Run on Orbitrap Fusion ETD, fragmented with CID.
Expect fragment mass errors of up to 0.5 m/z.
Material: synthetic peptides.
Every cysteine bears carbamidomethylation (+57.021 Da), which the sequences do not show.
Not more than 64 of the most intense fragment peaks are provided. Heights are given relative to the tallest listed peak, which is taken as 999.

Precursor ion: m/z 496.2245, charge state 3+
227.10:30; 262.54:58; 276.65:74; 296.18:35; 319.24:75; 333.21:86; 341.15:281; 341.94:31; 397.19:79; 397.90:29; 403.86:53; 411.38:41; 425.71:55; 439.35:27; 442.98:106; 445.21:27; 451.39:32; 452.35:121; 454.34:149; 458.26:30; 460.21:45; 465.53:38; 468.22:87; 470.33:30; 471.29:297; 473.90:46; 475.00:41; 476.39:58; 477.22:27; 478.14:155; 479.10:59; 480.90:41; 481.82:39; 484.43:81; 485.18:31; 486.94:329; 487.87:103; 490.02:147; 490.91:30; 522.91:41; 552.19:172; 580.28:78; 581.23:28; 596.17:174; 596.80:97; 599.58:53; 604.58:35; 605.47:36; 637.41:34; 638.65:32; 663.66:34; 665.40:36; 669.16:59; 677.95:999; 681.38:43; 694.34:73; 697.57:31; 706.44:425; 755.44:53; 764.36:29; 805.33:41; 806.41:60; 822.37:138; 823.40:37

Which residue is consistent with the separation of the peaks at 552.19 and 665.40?
Gap: 113.21 | Match: leucine or isoleucine (L/I) | Residue mass: 113.08

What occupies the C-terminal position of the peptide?
Residue: glycine (G).

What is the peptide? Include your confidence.
HHNYLQNHFYGG
Posterior probability: 0.99

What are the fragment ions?
296.18: y3
580.28: y5
694.34: y6
822.37: y7
468.22: y8++
552.19: b4
665.40: b5
333.21: b5++
454.34: b7++
596.17: b9++
677.95: b10++
452.35: b10+++
706.44: b11++
471.29: b11+++
581.23: y5 isotope
823.40: y7 isotope

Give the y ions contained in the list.
y3, y5, y6, y7 and y8.

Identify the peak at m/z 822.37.
m/z 822.37 is due to y7, that is, the last 7 residues (QNHFYGG), charge 1+.

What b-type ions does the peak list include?
b4, b5, b7, b9, b10 and b11.